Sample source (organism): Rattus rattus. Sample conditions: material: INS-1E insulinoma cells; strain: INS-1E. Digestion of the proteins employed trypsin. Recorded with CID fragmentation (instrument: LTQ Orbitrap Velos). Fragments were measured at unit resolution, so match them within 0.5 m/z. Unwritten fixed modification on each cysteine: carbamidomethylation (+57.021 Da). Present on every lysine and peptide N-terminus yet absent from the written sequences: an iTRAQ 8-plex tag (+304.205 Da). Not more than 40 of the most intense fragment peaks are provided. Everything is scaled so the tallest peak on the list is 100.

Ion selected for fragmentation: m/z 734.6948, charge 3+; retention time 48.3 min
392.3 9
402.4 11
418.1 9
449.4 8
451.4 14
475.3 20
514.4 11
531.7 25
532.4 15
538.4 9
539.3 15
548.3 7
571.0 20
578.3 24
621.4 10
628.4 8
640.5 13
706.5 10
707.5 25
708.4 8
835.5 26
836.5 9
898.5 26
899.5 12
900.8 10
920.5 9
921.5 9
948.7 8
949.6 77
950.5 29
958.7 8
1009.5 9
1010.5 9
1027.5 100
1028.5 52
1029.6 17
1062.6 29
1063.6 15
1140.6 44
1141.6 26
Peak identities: 392.3 (b(1)) | 402.4 (y(3)) | 449.4 (b(2)) | 514.4 (y(8) 2+) | 539.3 (y(4)) | 571.0 (y(9) 2+) | 578.3 (b(3)) | 707.5 (b(4)) | 708.4 (b(4) isotope) | 835.5 (b(5)) | 836.5 (b(5) isotope) | 898.5 (y(7)) | 899.5 (y(7) isotope) | 949.6 (b(6)) | 950.5 (b(6) isotope) | 1009.5 (y(8)-H2O) | 1027.5 (y(8)) | 1028.5 (y(8) isotope) | 1062.6 (b(7)) | 1063.6 (b(7) isotope) | 1140.6 (y(9)) | 1141.6 (y(9) isotope)
Peptide call: SGEEQNLIEDD[Dehydrated]FHNLR
Conf.: 40%
Alternatives: SGEEQNLIED[Dehydrated]DFHNLR, probability 40%; SGEEQNLIE[Dehydrated]DDFHNLR, probability 5%